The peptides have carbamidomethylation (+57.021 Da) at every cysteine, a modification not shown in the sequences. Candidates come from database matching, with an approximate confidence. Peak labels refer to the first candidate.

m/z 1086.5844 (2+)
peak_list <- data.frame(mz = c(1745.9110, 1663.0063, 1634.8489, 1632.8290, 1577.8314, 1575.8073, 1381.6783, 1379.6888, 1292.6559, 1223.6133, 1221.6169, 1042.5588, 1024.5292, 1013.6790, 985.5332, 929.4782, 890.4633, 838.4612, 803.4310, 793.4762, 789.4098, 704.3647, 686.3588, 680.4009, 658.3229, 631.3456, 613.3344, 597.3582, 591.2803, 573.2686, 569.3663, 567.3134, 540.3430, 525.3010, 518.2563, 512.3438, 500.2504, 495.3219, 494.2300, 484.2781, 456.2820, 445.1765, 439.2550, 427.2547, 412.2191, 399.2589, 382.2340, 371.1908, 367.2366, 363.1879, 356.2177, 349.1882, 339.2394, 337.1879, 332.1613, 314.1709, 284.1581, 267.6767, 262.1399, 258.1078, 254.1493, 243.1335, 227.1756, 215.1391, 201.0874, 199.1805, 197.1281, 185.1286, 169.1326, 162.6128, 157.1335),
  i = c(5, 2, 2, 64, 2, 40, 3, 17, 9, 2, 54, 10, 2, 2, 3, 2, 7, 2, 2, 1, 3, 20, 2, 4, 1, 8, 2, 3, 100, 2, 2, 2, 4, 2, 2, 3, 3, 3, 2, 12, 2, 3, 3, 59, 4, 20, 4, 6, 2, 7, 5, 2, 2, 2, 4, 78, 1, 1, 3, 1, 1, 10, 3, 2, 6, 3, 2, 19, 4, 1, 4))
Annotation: y2 at 262.1399 | y3 at 363.1879 | y4 at 494.2300 | y5 at 591.2803 | y6 at 704.3647 | y7 at 803.4310 | y8 at 890.4633 | y11 at 1221.6169 | y12 at 1292.6559 | y13 at 1379.6888 | y15 at 1575.8073 | y16 at 1632.8290 | y17 at 1745.9110 | b2 at 185.1286 | b3 at 314.1709 | b4 at 427.2547 | b5 at 540.3430 | b6 at 597.3582 | b8 at 793.4762 | y5-H2O at 573.2686 | y6-H2O at 686.3588 | a2 at 157.1335 | a4 at 399.2589 | a5 at 512.3438 | a6 at 569.3663 | int PV-CO at 169.1326 | int PV at 197.1281 | int LI-CO at 199.1805 | int AE at 201.0874 | int EL-CO at 215.1391 | int LI at 227.1756 | int EL at 243.1335 | int GPV at 254.1493 | int PVS at 284.1581 | int APY at 332.1613 | int ELI at 356.2177 | int IGPV at 367.2366 | int PMTD at 445.1765 | int PYASVI at 631.3456
Interpretation: IAELIGPVSAPYASVIPMTDK
Confidence: almost certain
Modifications: none; Elemental formula: C99H162N22O30S; Theoretical neutral mass: 2171.1548 Da; Explained intensity: 86%; Cleavages seen: 15 of 20; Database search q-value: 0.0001; Taxon: Nitrososphaera viennensis; Order not fixed by the main ion series: I1-A2, P7-V8, P11-A13, D20-K21

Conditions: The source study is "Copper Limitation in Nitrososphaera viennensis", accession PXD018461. The sample analysed here came from Nitrososphaera viennensis EN76. Proteolysis: trypsin. What were the spectra measured on? Q Exactive Plus. Where isotope peaks gave a fragment's charge, it was converted to its singly charged m/z.